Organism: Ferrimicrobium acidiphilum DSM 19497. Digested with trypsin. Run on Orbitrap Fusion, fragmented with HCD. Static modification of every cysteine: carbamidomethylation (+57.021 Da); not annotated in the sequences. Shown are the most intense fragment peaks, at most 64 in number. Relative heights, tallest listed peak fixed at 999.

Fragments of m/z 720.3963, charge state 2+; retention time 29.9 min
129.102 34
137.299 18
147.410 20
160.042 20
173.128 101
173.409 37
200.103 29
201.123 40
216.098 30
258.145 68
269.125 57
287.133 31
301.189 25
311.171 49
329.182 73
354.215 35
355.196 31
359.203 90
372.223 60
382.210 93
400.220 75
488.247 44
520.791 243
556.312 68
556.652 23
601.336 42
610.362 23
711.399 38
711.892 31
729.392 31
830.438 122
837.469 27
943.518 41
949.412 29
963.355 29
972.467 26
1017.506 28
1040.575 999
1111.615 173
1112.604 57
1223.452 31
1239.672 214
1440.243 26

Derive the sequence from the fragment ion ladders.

Given a precursor m/z of 720.3963 and a charge of 2+, the neutral mass equals 1438.778 Da.

y series, C-terminal end first, starting from the mass of water plus a proton (19.018):
y? 359.203: +340.185 = unidentified residues
y? 488.247: +129.044 = E
y? 601.336: +113.089 = L/I
y? 729.392: +128.056 = Q
y? 830.438: +101.046 = T
y? 943.518: +113.080 = L/I
y? 1040.575: +97.057 = P
y? 1111.615: +71.040 = A
y? 1239.672: +128.057 = tentatively Q, or A + G, order unknown
The whole peptide (MH+) lies 200.11 above the last y ion, matching tentatively L/I + S, or T + V, order unknown

Start at 1.007 (a proton) and follow the b series from the N-terminus:
b2 201.123: +200.116 = tentatively L/I + S, or T + V, order unknown
b3 258.145: +57.022 = G
b4 329.182: +71.037 = A
b5 400.220: +71.038 = A
b7 610.362: +210.142 = tentatively L/I + P, order unknown
b8 711.399: +101.037 = T

Combined: <gap 200.116>GAAPLTQLE<gap 340.185>. These steps give only the mass of each gap. Any L could be I.

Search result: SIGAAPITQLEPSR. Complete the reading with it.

The gap of 200.116 is SI, calculated 200.116.
The gap of 340.185 is PSR, calculated 340.186.
Calculated mass 1438.778 Da; observed 1438.778 Da.

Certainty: 0.99
Fragment assignments: 359.203 (y3) | 488.247 (y4) | 601.336 (y5) | 729.392 (y6) | 830.438 (y7) | 943.518 (y8) | 1040.575 (y9) | 520.791 (y9 2+) | 1111.615 (y10) | 556.312 (y10 2+) | 1239.672 (y12) | 201.123 (b2) | 258.145 (b3) | 329.182 (b4) | 400.220 (b5) | 610.362 (b7) | 711.399 (b8) | 311.171 (b4-H2O) | 382.210 (b5-H2O) | 173.128 (a2) | 301.189 (a4) | 372.223 (a5) | 711.892 (prec-NH3 2+) | 200.103 (int(GAA))